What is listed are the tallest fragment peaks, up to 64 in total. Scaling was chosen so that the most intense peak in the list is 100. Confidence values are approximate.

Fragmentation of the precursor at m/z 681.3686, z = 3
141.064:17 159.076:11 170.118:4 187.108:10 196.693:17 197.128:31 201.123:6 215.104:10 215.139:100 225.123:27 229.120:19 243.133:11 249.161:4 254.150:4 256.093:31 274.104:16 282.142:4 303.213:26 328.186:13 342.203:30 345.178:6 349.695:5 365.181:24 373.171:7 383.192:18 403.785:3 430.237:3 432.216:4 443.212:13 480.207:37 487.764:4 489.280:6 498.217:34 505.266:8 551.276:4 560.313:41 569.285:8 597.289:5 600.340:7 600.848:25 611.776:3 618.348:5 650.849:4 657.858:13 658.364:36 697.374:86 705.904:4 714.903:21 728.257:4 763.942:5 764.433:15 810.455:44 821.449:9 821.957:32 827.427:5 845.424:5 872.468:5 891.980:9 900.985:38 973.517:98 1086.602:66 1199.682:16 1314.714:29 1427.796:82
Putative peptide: ELGTDVIDILYLHAADRK
Confidence in the match: 99%
Chemical formula: C91H148N24O29
Calculated monoisotopic mass: 2041.0844 Da
Precursor mass error: -0.2 ppm
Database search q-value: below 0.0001
Source protein: NADP-dependent oxidoreductase domain-containing protein (SMACR_09251, A0A8S8ZJJ8)
Protein positions: 144-161
Residues whose order the peaks leave open: E1-L2, G3-T4, A15-D16, R17-K18
Annotated peaks: GT-H2O internal 141.064, GT internal 159.076, DV-CO internal 187.108, ID-CO internal 201.123, DV internal 215.104, a2 215.139, b2-H2O 225.123, ID internal 229.120, b2 243.133, GTD-H2O internal 256.093, GTD internal 274.104, b3-H2O 282.142, y2 303.213, DVI internal 328.186, IDI internal 342.203, GTDV internal 373.171, b4-H2O 383.192, DVID internal 443.212, y4 489.280, b5-H2O 498.217, DILY internal 505.266, y5 560.313, b6-H2O 597.289, y10(2+) 600.340, y11(2+) 657.858, y6 697.374, y13(2+) 763.942, y7 810.455, y14(2+) 821.449, y8 973.517, y9 1086.602, y10 1199.682, y11 1314.714, y12 1427.796

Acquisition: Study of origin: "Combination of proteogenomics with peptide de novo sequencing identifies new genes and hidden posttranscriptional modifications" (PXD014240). Taxonomy: Sordaria macrospora. The sample: strain: R19027 (wild type); genotype: wild type; genome: PRJNA391581; material: mycelium; time: 7 days; medium: BMM liquid medium; method: trypsin digestion, pH 8. Digestion enzyme: trypsin.